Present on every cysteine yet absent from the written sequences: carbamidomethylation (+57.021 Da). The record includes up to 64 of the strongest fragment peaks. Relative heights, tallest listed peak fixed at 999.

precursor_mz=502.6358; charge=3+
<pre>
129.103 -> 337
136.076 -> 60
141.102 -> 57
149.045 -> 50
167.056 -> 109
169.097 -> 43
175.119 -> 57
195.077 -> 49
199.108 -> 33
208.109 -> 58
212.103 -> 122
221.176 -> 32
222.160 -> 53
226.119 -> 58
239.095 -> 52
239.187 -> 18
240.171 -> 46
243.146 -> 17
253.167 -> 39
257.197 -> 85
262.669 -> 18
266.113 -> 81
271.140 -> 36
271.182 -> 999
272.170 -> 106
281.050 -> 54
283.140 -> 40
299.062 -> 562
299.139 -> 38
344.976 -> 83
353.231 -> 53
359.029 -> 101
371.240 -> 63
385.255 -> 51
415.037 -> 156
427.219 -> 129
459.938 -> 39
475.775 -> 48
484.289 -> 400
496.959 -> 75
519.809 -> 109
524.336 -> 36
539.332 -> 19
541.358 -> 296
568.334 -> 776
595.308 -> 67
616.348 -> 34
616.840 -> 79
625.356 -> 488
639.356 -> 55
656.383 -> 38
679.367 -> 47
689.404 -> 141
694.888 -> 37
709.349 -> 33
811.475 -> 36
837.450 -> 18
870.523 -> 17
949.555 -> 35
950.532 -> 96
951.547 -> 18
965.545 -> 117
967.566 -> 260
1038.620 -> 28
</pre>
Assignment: KKNPAPTIDIRPR, 99%
Modified residues: none
Chemical formula: C66H116N22O18
Monoisotopic mass: 1504.8838 Da
Neutral mass: 1504.886 Da
Ions assigned:
<pre>
129.103 -> 337 <b(2)(2+)>
136.076 -> 60 <?>
141.102 -> 57 <int. PA-CO>
149.045 -> 50 <?>
167.056 -> 109 <?>
169.097 -> 43 <int. PA>
175.119 -> 57 <y(1)>
195.077 -> 49 <?>
199.108 -> 33 <int. PT>
208.109 -> 58 <?>
212.103 -> 122 <int. NP>
221.176 -> 32 <?>
222.160 -> 53 <?>
226.119 -> 58 <?>
239.095 -> 52 <?>
239.187 -> 18 <b(2)-H2O>
240.171 -> 46 <b(2)-NH3>
243.146 -> 17 <int. KN>
253.167 -> 39 <?>
257.197 -> 85 <b(2)>
262.669 -> 18 <y(4)-NH3(2+)>
266.113 -> 81 <?>
271.140 -> 36 <?>
271.182 -> 999 <y(4)(2+)>
272.170 -> 106 <y(2)>
281.050 -> 54 <?>
283.140 -> 40 <int. NPA>
299.062 -> 562 <?>
299.139 -> 38 <?>
344.976 -> 83 <?>
353.231 -> 53 <b(3)-H2O>
359.029 -> 101 <?>
371.240 -> 63 <b(3)>
385.255 -> 51 <?>
415.037 -> 156 <?>
427.219 -> 129 <int. PTID>
459.938 -> 39 <y(12)(3+)>
475.775 -> 48 <y(8)-NH3(2+)>
484.289 -> 400 <y(8)(2+)>
496.959 -> 75 <p-NH3(3+)>
519.809 -> 109 <y(9)(2+)>
524.336 -> 36 <y(4)-NH3>
539.332 -> 19 <b(5)>
541.358 -> 296 <y(4)>
568.334 -> 776 <y(10)(2+)>
595.308 -> 67 <int. PAPTID>
616.348 -> 34 <y(11)-H2O(2+)>
616.840 -> 79 <y(11)-NH3(2+)>
625.356 -> 488 <y(11)(2+)>
639.356 -> 55 <y(5)-NH3>
656.383 -> 38 <y(5)>
679.367 -> 47 <?>
689.404 -> 141 <y(12)(2+)>
694.888 -> 37 <?>
709.349 -> 33 <?>
811.475 -> 36 <?>
837.450 -> 18 <?>
870.523 -> 17 <y(7)>
949.555 -> 35 <y(8)-H2O>
950.532 -> 96 <?>
951.547 -> 18 <?>
965.545 -> 117 <b(9)>
967.566 -> 260 <y(8)>
1038.620 -> 28 <?>
</pre>

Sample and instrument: organism=Homo sapiens. Tandem mass spectra were obtained by HCD.